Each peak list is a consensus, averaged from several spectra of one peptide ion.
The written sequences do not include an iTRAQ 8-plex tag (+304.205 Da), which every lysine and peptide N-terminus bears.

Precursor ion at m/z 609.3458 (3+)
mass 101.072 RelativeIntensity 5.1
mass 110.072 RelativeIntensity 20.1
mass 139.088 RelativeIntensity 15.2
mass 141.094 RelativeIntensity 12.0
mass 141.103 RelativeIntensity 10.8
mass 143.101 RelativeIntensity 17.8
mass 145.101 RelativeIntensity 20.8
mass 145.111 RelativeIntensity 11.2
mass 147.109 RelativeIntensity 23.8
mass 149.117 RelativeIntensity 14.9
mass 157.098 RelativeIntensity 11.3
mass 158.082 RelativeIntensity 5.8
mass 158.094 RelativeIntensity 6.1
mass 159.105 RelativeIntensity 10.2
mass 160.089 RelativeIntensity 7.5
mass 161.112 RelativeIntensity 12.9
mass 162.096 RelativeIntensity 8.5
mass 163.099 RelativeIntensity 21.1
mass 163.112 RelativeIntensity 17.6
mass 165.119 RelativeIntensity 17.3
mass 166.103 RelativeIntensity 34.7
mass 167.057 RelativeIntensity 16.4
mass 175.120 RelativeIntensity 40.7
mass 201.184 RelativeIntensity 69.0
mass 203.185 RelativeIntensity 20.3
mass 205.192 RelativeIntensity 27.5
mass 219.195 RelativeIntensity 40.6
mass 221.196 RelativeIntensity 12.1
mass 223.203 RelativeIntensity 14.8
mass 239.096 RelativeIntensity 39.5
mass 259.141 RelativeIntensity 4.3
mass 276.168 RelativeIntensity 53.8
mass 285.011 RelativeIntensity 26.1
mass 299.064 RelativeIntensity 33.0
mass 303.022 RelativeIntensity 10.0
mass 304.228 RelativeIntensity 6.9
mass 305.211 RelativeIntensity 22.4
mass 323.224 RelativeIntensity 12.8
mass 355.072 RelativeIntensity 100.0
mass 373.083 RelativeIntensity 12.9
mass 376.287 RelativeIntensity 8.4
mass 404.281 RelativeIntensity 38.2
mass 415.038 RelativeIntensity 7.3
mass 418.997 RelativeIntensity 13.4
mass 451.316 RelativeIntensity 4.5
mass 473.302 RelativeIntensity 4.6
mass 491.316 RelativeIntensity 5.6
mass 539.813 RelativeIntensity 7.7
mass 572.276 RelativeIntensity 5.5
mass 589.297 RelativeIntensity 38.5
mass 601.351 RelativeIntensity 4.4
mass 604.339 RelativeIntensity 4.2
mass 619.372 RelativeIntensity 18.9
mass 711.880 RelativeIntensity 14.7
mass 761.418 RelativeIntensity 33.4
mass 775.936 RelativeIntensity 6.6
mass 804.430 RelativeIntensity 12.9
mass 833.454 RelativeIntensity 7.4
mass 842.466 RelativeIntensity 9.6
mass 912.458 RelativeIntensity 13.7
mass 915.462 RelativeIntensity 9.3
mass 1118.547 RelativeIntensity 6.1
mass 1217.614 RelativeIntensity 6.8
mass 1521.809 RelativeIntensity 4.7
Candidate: VSQEGKPSETR
Chance of being right: 0.99
PTMs: only the fixed ones
Formula: C63[13C]14H132N22[15N]2O26
Theoretical neutral mass: 1825.0155 Da
Intensity explained: 25%
Source protein: Ribosomal large subunit pseudouridine synthase C (rluC, P0AA39)
Organism: Escherichia coli
Stretches of unproven order: G5-K6, P7-E9
Fragment ions:
276.168 y2
175.120 y1
589.297 y5
404.281 b1
305.211 intact tag
619.372 b3
711.880 y10^2+
376.287 a1
539.813 y7^2+
775.936 b9^2+
158.094 y1-17
491.316 b2
572.276 y5-17
101.072 immonium Q
473.302 b2-18
259.141 y2-17
604.339 y8^2+

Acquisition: The biological material was derived from Escherichia coli. Precursors were fragmented using HCD.